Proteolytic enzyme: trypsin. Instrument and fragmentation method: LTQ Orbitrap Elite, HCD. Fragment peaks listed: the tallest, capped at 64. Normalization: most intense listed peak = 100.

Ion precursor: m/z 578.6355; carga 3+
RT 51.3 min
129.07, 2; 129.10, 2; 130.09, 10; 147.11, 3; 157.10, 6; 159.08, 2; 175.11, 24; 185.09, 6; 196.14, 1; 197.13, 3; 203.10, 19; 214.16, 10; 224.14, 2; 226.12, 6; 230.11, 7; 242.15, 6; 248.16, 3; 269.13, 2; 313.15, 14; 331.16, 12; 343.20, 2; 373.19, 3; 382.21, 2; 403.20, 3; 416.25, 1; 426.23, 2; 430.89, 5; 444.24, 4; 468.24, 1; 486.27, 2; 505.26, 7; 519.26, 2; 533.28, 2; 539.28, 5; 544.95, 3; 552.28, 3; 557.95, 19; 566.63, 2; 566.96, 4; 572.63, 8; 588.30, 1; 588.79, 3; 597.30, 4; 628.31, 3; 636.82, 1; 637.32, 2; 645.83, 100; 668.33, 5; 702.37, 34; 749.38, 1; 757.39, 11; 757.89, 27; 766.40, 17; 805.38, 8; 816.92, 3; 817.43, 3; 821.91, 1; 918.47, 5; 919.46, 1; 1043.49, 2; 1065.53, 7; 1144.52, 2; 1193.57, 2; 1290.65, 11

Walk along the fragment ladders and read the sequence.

At charge 3+, a precursor m/z of 578.6355 gives a neutral mass of 1732.885 Da.

Starting from water plus a proton (19.018), the y series reads from the C-terminus:
y1 147.11: +128.09 = K
y2 248.16: +101.05 = T
y4 468.24: +220.08 = maybe G + Y; order not shown
y5 539.28: +71.04 = A
y6 668.33: +129.05 = E
y7 805.38: +137.05 = H
y8 918.47: +113.09 = L/I
y9 1065.53: +147.06 = F
y11 1290.65: +225.12 = maybe P + Q; order not shown
MH+ minus the last y ion: 443.24 = a gap, not read here

With a proton (1.007) as the starting point, the b ladder from the N-terminus reads:
b2 203.10: +202.09 = maybe A + M, or T + T; order not shown
b3 331.16: +128.06 = Q
b4 444.24: +113.08 = L/I

These steps get as far as [202.09]QL[225.12]FLHEA[220.08]TK, leaving the gaps open. Mass does not tell L from I, so L stands for either.

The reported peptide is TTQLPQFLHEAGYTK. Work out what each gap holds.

Gap 202.09 -> TT (202.095)
Gap 225.12 -> PQ (225.111)
Gap 220.08 -> GY (220.085)
Peptide mass: 1732.878 Da (calculated).

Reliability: 0.99
Fragment assignments:
y1: 147.11
y2: 248.16
y4: 468.24
y5: 539.28
y6: 668.33
y7: 805.38
y7++: 403.20
y8: 918.47
y9: 1065.53
y9++: 533.28
y10++: 597.30
y11: 1290.65
y11++: 645.83
y12++: 702.37
y13++: 766.40
y14++: 816.92
y14+++: 544.95
b2: 203.10
b3: 331.16
b4: 444.24
y1-H2O: 129.10
y1-NH3: 130.09
y10-H2O++: 588.30
y10-NH3++: 588.79
y11-H2O++: 636.82
y11-NH3++: 637.32
y13-H2O++: 757.39
y13-NH3++: 757.89
b2-H2O: 185.09
b3-H2O: 313.15
b4-H2O: 426.23
a2: 175.11
a4: 416.25
precursor-H2O+++: 572.63
int(AG): 129.07
int(QL-CO): 214.16
int(PQ): 226.12
int(TQ): 230.11
int(QL): 242.15
int(TQL): 343.20
int(PQF): 373.19
int(LPQF): 486.27
y14++ isotope: 817.43